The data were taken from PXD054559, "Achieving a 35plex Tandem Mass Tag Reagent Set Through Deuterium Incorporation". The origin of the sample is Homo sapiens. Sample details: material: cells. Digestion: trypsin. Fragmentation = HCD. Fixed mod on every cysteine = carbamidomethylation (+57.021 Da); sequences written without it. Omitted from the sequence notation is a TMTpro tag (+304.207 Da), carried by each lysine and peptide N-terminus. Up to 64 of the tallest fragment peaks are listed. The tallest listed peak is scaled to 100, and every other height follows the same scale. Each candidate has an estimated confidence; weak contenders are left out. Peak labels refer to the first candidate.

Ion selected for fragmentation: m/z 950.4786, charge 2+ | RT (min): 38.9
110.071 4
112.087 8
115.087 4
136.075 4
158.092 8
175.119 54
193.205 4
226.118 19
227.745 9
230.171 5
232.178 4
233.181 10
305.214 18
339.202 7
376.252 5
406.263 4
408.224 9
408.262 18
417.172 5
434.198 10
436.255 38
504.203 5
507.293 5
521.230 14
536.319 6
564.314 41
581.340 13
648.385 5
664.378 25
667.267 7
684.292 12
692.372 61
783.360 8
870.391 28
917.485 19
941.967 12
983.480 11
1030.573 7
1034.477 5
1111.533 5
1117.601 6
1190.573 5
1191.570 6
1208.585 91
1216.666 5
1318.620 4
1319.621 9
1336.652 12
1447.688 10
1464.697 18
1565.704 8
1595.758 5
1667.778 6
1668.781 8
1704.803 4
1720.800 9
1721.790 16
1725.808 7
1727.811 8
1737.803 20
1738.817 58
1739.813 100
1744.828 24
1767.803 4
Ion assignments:
mz,ion
175.119,y(1) +R
434.198,y(4) +GSD
521.230,y(5) +S
684.292,y(6) +Y
783.360,y(7) +V
870.391,y(8) +S
983.480,y(9) +I
1111.533,y(10) +Q
1208.585,y(11) +P
1336.652,y(12) +Q
1464.697,y(13) +Q
436.255,b(1) +M
564.314,b(2) +Q
692.372,b(3) +Q
917.485,b(5) +PQ
1030.573,b(6) +I
1117.601,b(7) +S
1216.666,b(8) +V
158.092,y(1)-NH3
417.172,y(4)-NH3
504.203,y(5)-NH3
667.267,y(6)-NH3
1190.573,y(11)-H2O
1191.570,y(11)-NH3
1318.620,y(12)-H2O
1319.621,y(12)-NH3
1447.688,y(13)-NH3
408.262,a(1)
536.319,a(2)
664.378,a(3)
941.967,precursor-NH3^2
226.118,int QP
339.202,int PQI
112.087,imm. R-NH3
136.075,imm. Y
305.214,cleaved tag
Call: MQQPQISVYSGSDR
Confidence in the match: 99%
Calculated mass: 1898.9481 Da
Bonds covered: 11 of 13
Precursor neutral mass: 1898.943 Da
Residues whose order the peaks leave open: G11-D13